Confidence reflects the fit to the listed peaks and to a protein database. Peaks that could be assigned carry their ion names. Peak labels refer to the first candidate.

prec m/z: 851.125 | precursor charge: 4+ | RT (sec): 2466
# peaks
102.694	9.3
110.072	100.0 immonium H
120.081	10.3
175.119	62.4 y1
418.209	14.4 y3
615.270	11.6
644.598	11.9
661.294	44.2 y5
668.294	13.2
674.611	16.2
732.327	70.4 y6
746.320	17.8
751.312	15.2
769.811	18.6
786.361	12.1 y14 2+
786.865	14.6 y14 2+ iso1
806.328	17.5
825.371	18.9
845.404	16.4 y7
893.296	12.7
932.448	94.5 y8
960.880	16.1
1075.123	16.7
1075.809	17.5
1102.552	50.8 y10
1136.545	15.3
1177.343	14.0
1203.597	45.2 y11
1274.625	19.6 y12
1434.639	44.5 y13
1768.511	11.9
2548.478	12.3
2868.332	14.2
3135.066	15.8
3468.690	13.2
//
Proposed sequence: [+42.0106]-M[+15.9949]VQEQC[+57.0215]C[+57.0215]HSQLEELHC[+57.0215]ATGISLANEQDR
Posterior probability: 90%
Modifications: acetylation on the N-terminus, oxidation on M1, carbamidomethylation on C6, carbamidomethylation on C7 and carbamidomethylation on C16
Molecular formula: C135H217N43O52S4
From protein: Fibulin-1 (FBLN1, P23142)
Measured neutral mass: 3400.471 Da
Stretches of unproven order: M1-L14, G19-I20, N24-E25, Q26-D27

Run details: Source species: Homo sapiens. CSF proteins reduced (DTT), alkylated (iodoacetamide), trypsin digested; nanoUPLC C18 HSS T3 column, 120 min gradient; Q Exactive DDA Top12; Progenesis label-free quantification, Mascot search. The fragmentation method was HCD.